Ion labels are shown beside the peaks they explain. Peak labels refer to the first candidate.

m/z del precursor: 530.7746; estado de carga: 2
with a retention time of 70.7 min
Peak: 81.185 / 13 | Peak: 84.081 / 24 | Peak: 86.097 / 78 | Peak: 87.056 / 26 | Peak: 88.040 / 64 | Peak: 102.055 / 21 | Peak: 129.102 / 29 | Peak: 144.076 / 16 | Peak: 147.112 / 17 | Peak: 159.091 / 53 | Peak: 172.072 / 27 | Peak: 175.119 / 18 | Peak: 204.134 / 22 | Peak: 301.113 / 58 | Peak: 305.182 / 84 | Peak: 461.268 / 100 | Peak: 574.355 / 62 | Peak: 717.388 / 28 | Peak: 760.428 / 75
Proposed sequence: not identified

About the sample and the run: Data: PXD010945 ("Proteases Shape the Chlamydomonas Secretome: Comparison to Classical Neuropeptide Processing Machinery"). The sample analysed here came from Chlamydomonas reinhardtii. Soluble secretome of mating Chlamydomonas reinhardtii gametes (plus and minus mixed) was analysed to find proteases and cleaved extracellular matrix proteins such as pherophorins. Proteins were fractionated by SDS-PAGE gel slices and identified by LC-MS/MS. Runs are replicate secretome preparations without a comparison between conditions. Sample conditions: material: soluble secretome of mating gametes; extract: SDS-PAGE gel slice, tryptic digest. Protease: trypsin. The measurements were made on Orbitrap Fusion.